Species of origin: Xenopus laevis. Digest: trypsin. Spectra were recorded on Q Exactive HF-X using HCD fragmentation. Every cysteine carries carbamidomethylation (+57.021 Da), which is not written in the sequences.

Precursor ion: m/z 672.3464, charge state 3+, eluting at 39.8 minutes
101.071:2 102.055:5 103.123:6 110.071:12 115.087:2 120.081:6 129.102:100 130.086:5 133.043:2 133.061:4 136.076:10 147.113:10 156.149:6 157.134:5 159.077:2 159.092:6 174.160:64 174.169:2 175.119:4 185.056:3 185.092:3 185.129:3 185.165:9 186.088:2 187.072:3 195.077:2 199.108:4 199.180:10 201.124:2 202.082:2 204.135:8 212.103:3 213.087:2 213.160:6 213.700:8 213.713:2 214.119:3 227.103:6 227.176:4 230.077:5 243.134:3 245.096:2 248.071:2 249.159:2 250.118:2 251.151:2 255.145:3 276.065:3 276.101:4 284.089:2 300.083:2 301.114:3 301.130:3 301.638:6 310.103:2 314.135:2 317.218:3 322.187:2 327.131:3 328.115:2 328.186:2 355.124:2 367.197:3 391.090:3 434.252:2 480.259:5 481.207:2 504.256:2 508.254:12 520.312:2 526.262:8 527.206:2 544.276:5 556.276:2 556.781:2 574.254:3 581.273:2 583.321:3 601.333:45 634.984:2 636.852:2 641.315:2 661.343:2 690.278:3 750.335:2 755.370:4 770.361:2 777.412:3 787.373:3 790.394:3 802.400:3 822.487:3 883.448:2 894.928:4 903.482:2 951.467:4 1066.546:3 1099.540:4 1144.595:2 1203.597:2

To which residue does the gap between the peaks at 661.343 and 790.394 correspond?
Delta = 129.051; match: glutamate (E) (residue mass 129.043).

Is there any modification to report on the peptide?
No, there is none to report.

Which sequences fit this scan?
ILGEHYVHYLENTEIGK
Chance of being right: 99%

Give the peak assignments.
102.055,E immonium
110.071,H immonium
129.102,y1-H2O+
130.086,y1-NH3+
136.076,Y immonium
147.113,y1+
199.180,a2+
204.135,y2+
227.176,b2+
317.218,y3+
556.781,b9++
661.343,y6+
790.394,y7+
894.928,y15++
903.482,y8+
951.467,y16++
1066.546,y9+
1203.597,y10+